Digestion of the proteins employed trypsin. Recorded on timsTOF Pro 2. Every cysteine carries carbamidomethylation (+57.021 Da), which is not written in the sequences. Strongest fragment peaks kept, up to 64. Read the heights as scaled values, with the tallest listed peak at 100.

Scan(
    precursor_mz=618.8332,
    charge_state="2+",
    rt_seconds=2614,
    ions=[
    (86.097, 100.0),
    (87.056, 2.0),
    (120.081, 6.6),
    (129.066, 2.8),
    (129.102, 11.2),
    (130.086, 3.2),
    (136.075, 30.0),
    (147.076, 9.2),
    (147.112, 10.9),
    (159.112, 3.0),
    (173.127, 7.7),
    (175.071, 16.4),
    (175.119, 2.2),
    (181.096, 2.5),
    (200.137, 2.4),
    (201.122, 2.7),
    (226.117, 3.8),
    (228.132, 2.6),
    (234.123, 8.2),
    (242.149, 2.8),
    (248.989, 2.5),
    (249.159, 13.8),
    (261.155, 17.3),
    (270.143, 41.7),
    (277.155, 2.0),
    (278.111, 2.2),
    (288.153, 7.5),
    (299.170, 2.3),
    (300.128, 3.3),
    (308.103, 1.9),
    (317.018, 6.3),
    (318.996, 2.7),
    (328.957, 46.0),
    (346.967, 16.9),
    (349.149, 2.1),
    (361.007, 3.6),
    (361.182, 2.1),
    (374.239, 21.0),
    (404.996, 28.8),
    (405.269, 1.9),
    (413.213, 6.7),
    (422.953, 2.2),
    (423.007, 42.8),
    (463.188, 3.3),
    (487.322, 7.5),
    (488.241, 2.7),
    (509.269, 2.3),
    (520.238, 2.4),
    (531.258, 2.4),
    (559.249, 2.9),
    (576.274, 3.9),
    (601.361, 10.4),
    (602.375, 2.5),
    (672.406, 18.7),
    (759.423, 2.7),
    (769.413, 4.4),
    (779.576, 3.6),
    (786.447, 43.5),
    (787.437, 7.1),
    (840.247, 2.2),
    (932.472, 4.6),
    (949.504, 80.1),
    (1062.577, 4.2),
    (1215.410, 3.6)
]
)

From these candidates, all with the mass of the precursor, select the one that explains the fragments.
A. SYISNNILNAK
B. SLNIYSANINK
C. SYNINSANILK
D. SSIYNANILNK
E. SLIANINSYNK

D: SSIYNANILNK. Ion types: b and y; matched: 3 for A, 4 for B, 3 for C, 11 for D and 3 for E.

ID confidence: confident
Assigned peaks: 147.11 -> y1+ +K, 261.16 -> y2+ +N, 374.24 -> y3+ +L, 487.32 -> y4+ +I, 601.36 -> y5+ +N, 672.41 -> y6+ +A, 786.45 -> y7+ +N, 949.50 -> y8+ +Y, 1062.58 -> y9+ +I, 175.07 -> b2+ +SS, 288.15 -> b3+ +I, 129.10 -> y1-H2O+, 130.09 -> y1-NH3+, 769.41 -> y7-NH3+, 932.47 -> y8-NH3+, 270.14 -> b3-H2O+, 147.08 -> a2+, 173.13 -> internal-SI-CO, 200.14 -> internal-NI-CO, 201.12 -> internal-SI, 228.13 -> internal-NI, 249.16 -> internal-IY-CO, 277.16 -> internal-IY, 278.11 -> internal-YN, 299.17 -> internal-ANI, 300.13 -> internal-NAN, 349.15 -> internal-YNA, 413.21 -> internal-NANI, 86.10 -> Imm-L/I, 87.06 -> Imm-N, 136.08 -> Imm-Y